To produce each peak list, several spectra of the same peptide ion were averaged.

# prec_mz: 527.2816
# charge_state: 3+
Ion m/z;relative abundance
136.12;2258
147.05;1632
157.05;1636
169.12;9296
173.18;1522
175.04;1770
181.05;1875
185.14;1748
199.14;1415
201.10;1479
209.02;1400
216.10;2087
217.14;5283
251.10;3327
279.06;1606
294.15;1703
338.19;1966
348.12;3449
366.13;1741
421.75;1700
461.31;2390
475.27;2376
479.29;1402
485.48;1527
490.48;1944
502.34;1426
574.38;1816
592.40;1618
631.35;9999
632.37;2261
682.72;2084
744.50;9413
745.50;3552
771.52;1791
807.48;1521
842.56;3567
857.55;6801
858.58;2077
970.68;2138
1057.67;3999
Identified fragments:
| m/z | ion |
|---|---|
| 175.04 | y1 |
| 338.19 | y2 |
| 475.27 | y3 |
| 574.38 | y4 |
| 631.35 | y5 |
| 744.50 | y6 |
| 857.55 | y7 |
| 970.68 | y8 |
| 1057.67 | y9 |
| 217.14 | a2 |
| 136.12 | imm Y |
| 632.37 | y5 M+1 |
| 745.50 | y6 M+1 |
| 858.58 | y7 M+1 |
Possible identities:
* IMDYSLLLGVHYR: 99%
Mods: none
Chemical formula: C73H114N18O19S
Calculated mass: 1578.8228 Da
Share of listed intensity explained: 49%
Bond coverage: 9 of 12
Stretches of unproven order: I1-Y4

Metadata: The specimen is from Zea mays. Fragmentation method: HCD. Fragments were measured at unit resolution, so match them within 0.5 m/z.